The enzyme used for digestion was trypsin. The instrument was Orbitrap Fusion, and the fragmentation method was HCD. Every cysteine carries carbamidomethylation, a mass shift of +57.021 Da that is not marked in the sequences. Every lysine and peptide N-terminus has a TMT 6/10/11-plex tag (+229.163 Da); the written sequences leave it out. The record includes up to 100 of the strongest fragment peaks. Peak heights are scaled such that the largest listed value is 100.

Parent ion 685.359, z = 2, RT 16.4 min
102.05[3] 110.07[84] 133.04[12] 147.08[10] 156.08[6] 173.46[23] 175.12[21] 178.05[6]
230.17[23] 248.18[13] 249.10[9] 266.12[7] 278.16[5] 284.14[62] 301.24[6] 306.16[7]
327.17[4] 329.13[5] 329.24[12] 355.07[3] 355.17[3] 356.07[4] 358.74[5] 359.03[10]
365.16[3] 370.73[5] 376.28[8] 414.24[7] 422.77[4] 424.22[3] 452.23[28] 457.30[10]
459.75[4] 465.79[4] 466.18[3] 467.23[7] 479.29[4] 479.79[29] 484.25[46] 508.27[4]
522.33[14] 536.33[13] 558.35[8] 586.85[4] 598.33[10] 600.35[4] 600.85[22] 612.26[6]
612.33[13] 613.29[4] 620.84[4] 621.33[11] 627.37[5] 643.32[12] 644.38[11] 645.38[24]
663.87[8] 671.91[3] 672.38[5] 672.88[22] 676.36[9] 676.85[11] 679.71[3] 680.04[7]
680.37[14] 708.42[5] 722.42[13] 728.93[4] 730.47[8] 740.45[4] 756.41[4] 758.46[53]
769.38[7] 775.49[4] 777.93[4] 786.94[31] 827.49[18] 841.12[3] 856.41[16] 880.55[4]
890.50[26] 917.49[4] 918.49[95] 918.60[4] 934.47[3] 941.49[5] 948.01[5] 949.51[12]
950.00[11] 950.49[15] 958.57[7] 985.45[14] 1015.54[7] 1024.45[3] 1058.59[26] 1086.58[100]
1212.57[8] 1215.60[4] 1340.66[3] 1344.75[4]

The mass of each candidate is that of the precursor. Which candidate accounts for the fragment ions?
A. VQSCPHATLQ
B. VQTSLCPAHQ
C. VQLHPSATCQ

B
Count of matched b and y ions: 4 for A, 14 for B and 4 for C.

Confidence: 99%
Assignments: 147.08 is y1, 284.14 is y2, 355.17 is y3, 452.23 is y4, 612.26 is y5, 329.24 is b1, 457.30 is b2, 558.35 is b3, 645.38 is b4, 758.46 is b5, 918.49 is b6, 1015.54 is b7, 1086.58 is b8, 612.33 is b9^2, 266.12 is y2-H2O, 1024.45 is y9-NH3, 627.37 is b4-H2O, 740.45 is b5-H2O, 301.24 is a1, 730.47 is a5, 890.50 is a6, 1058.59 is a8, 676.36 is p-H2O^2, 676.85 is p-NH3^2, 306.16 is PAH internal, 329.13 is CPA internal, 466.18 is CPAH internal, 110.07 is immonium H, 133.04 is immonium C(cam), 230.17 is cleaved tag